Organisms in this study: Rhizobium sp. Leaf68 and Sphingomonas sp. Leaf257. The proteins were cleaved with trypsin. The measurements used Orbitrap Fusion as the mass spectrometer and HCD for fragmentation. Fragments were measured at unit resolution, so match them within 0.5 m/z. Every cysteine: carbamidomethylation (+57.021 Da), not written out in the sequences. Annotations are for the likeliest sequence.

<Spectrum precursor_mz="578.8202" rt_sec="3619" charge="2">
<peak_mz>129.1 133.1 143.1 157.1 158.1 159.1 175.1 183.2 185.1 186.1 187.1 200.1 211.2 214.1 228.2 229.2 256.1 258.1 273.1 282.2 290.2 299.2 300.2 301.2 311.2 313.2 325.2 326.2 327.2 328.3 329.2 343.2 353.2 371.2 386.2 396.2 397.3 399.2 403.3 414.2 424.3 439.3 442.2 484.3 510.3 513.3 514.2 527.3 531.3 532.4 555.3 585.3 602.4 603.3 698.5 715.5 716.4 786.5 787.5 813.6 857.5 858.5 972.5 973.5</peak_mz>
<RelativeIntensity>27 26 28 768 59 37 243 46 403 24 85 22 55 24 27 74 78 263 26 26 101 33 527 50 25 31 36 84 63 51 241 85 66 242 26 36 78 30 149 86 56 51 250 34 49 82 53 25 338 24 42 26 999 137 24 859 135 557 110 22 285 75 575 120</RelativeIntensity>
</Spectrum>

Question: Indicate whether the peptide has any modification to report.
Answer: None.

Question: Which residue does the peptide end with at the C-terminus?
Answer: The residue is arginine (R).

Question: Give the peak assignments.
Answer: 175.1 y1, 290.2 y2, 403.3 y3, 531.3 y4, 602.4 y5, 715.5 y6, 786.5 y7, 857.5 y8, 972.5 y9, 185.1 b2, 300.2 b3, 371.2 b4, 442.2 b5, 555.3 b6, 273.1 y2-NH3, 386.2 y3-NH3, 513.3 y4-H2O, 585.3 y5-NH3, 698.5 y6-NH3, 282.2 b3-H2O, 353.2 b4-H2O, 424.3 b5-H2O, 343.2 a4, 414.2 a5, 157.1 a2 or y1-H2O, 532.4 y4 M+1, 603.3 y5 M+1, 716.4 y6 M+1, 787.5 y7 M+1, 858.5 y8 M+1, 973.5 y9 M+1

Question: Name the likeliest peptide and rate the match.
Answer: ALDAALAQIDR
Conf.: 99%
Not ruled out: none found

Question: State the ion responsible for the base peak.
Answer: That's y5 at m/z 602.4, in other words the last 5 residues (AQIDR), charge 1+.

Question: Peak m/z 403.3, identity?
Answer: Ion: y3. m/z: 403.3. Corresponds to the last 3 residues (IDR), charge 1+.

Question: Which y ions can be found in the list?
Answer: y1, y2, y3, y4, y5, y6, y7, y8 and y9.

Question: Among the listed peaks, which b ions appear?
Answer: b2, b3, b4, b5 and b6.